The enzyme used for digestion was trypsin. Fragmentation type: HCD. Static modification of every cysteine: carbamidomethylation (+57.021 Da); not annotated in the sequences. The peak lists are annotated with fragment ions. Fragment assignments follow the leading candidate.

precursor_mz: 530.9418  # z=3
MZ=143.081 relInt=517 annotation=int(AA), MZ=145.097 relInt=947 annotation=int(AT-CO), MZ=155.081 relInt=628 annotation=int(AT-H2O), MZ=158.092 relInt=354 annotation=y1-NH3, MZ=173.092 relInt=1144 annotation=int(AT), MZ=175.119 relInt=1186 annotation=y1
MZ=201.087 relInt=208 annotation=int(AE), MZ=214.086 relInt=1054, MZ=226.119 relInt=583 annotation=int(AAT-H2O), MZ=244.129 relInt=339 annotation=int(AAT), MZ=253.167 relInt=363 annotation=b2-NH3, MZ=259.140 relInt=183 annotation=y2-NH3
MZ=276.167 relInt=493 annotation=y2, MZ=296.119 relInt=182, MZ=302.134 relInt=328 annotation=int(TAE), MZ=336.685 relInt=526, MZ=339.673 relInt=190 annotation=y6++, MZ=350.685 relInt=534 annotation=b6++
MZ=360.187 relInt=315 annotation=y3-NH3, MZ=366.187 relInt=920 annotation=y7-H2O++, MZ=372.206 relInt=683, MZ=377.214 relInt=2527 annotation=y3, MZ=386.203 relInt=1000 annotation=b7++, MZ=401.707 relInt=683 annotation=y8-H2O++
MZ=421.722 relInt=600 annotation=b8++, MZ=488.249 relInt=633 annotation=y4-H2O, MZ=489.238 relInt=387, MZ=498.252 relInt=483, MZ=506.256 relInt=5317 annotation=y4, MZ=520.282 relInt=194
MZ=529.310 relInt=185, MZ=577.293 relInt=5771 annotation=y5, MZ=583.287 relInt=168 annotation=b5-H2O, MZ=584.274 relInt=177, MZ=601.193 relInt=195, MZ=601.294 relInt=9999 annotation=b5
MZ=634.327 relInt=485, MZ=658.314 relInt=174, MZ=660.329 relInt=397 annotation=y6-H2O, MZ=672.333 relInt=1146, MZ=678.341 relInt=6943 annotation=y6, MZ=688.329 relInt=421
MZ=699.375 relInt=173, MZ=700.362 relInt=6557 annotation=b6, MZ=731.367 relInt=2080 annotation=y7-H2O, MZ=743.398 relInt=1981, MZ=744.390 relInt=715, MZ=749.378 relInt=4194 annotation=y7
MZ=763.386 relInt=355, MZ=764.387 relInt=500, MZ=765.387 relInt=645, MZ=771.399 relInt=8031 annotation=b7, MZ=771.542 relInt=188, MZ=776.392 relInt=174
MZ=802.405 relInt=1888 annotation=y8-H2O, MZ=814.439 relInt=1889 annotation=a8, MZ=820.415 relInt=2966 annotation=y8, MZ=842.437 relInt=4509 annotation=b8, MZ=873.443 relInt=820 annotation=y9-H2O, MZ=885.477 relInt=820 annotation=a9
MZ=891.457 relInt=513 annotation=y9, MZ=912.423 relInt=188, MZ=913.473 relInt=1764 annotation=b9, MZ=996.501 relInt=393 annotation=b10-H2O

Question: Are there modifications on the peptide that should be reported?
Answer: None to report.

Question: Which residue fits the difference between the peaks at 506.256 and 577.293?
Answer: The gap amounts to 71.037; the matching residue is alanine (A) at residue mass 71.037.

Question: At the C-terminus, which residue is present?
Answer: Arginine (R)

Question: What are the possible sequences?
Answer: {"IRDTDVAAATAETTR": "99%"}

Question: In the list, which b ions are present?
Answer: b5, b6, b7, b8 and b9.

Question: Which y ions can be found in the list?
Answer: y1, y2, y3, y4, y5, y6, y7, y8 and y9.

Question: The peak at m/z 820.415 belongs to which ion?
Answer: You are looking at y8 at m/z 820.415, which corresponds to the last 8 residues (AATAETTR), charge 1+.

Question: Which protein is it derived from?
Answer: Flagellin (B9G79_15385, A0A1Z3NBM8, Bdellovibrio bacteriovorus), residues 236 to 250 (shared; other genes: 1).